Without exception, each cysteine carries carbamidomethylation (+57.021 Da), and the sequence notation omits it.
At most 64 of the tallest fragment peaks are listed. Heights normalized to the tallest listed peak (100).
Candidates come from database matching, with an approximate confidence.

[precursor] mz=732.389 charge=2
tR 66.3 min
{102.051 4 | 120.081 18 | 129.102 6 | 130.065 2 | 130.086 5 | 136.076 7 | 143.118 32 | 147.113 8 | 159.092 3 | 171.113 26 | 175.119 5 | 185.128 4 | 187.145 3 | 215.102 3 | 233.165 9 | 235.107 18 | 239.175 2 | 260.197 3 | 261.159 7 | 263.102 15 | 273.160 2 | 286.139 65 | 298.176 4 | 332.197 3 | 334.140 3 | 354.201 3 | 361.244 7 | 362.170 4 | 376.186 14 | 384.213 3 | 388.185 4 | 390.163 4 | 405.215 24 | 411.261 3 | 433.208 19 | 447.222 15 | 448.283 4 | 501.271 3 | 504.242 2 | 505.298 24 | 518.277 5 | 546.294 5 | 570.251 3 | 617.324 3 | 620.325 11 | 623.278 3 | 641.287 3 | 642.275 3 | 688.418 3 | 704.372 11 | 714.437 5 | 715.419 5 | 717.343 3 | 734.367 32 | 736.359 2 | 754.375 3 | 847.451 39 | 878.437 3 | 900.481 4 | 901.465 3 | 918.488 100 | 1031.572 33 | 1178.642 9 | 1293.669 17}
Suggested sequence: AVDFIALNDGSTIK (almost certain)
PTMs: none | Calculated mass: 1462.7668 Da | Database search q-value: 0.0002 | Protein: Asparagine--tRNA ligase (asnS, D8DZW3) | Position in protein: 33-46 | Observed mass: 1462.763 Da | Order not shown by the fragments: A1-V2, G10-S11
Explained peaks: 120.081 imm F | 129.102 y1-H2O | 130.086 y1-NH3 | 143.118 a2 | 147.113 y1 | 171.113 b2 | 185.128 internal IA | 215.102 internal VD | 233.165 internal FI-CO | 235.107 internal DF-CO | 260.197 y2 | 261.159 internal FI | 263.102 internal DF | 286.139 b3 | 332.197 internal FIA | 361.244 y3 | 362.170 internal VDF | 376.186 internal DFI | 405.215 a4 | 433.208 b4 | 447.222 internal DFIA | 505.298 y5 | 546.294 b5 | 617.324 b6 | 620.325 y6 | 717.343 y7-NH3 | 734.367 y7 | 847.451 y8 | 900.481 y9-H2O | 901.465 y9-NH3 | 918.488 y9 | 1031.572 y10 | 1178.642 y11 | 1293.669 y12

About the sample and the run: Derived from Segatella baroniae B14. Conditions of this sample: strain: B14; material: cells; medium: M2-B. For digestion, trypsin was used. Data were collected with HCD fragmentation on Q Exactive HF.